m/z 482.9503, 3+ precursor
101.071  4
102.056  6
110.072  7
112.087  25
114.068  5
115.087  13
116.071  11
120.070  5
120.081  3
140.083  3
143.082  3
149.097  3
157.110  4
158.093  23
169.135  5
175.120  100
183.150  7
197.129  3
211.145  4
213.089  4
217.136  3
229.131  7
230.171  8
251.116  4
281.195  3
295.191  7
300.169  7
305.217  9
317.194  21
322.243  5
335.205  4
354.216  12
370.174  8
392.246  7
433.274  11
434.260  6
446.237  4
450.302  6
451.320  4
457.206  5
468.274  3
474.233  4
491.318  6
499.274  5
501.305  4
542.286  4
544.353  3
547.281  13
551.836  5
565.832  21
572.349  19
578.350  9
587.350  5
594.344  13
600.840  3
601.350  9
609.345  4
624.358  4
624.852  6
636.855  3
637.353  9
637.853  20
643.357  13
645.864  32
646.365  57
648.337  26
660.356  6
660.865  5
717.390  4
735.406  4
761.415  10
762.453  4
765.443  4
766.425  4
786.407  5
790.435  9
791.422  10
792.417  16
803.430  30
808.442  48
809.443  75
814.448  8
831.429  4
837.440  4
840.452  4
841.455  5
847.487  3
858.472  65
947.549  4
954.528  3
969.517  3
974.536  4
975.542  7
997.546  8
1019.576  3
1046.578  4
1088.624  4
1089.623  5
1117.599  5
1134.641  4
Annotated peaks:
175.12: y1
317.19: y3
446.24: y4
547.28: y5
648.34: y6
761.42: y7
858.47: y8
433.27: b1
295.19: b2(2+)
501.31: b6(2+)
565.83: b7(2+)
601.35: b8(2+)
636.86: b9(2+)
157.11: y1-H2O
158.09: y1-NH3
229.13: y2-NH3
300.17: y3-NH3
840.45: y8-H2O
841.46: y8-NH3
997.55: y9-NH3
499.27: y9-NH3(2+)
572.35: b2-NH3
335.21: b3-NH3(2+)
542.29: internal PLTTE
101.07: immonium Q
102.06: immonium E
112.09: immonium R-NH3
305.22: whole tag
Putative peptide: [+304.2071]-QRPLTTEAAR
Probability correct: 0.99
Calculated monoisotopic mass: 1445.8275 Da
Mass error: +1.1 ppm
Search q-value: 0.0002
Protein: Proline rich 36 (Prr36, E9PV26)
Position in protein: 234-243
Residues the ladder does not order: none

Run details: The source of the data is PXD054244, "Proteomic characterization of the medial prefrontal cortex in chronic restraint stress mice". Sample: Mus musculus. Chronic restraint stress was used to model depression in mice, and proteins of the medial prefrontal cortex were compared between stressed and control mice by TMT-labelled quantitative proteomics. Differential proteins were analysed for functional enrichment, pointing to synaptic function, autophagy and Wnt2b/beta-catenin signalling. Recorded for this sample: material: medial prefrontal cortex. The sample was digested using trypsin. The instrument used was Orbitrap Fusion Lumos.